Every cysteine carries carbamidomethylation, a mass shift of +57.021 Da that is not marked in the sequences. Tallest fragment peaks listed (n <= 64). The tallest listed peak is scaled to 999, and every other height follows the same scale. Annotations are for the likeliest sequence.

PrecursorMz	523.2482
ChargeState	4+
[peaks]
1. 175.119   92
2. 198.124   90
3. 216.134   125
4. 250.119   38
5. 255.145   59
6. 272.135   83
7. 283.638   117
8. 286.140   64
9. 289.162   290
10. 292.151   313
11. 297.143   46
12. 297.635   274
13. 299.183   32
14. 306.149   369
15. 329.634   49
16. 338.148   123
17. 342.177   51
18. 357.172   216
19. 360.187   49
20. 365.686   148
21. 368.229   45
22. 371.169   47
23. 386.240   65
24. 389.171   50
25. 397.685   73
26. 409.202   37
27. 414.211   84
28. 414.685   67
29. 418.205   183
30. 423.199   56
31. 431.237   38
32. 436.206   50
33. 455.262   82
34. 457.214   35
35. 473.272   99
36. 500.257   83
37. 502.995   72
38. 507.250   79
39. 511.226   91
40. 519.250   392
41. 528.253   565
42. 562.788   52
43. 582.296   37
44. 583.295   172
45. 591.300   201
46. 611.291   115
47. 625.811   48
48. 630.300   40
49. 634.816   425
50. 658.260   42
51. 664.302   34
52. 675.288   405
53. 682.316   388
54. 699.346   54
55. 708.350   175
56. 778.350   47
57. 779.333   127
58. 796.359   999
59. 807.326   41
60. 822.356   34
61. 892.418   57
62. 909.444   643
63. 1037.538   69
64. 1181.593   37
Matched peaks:
175.119  y1+ +R
289.162  y2+ +N
418.205  y3+ +E
519.250  y4+ +T
682.316  y5+ +Y
796.359  y6+ +N
909.444  y7+ +I
1037.538  y8+ +K
562.788  y9++ +S
1181.593  y10+ +G
591.300  y10++
634.816  y11++ +S
708.350  y12++ +F
299.183  b3+ +AAR
414.211  b4+ +D
528.253  b5+ +N
675.288  b6+ +M(ox)
338.148  b6++
822.356  b7+ +F
272.135  y2-NH3+
664.302  y5-H2O+
778.350  y6-H2O+
779.333  y6-NH3+
892.418  y7-NH3+
582.296  y10-H2O++
625.811  y11-H2O++
699.346  y12-H2O++
511.226  b5-NH3+
611.291  b6-CH4SO+
658.260  b6-NH3+
329.634  b6-NH3++
500.257  a5+
507.250  p-CH4SO++++
198.124  int SK-H2O
216.134  int SK
360.187  int SGSK
386.240  int GSKI
457.214  int ARDN
Peptide call: AARDNM(ox)FSGSKINYTENR (0.99)
PTMs: oxidation on M6
Chemical formula: C86H136N28O31S
Calculated monoisotopic mass: 2088.9647 Da
Backbone bonds with an ion: 15 of 17
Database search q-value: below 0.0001
From protein: Glucose-6-phosphate isomerase (Gpi, P06745)
Protein positions: 79-96
Taxon: Mus musculus
Measured neutral mass: 2088.964 Da

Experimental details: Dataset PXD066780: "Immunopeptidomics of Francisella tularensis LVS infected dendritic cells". Digestion protocol: none (no protease). Measured on Q Exactive.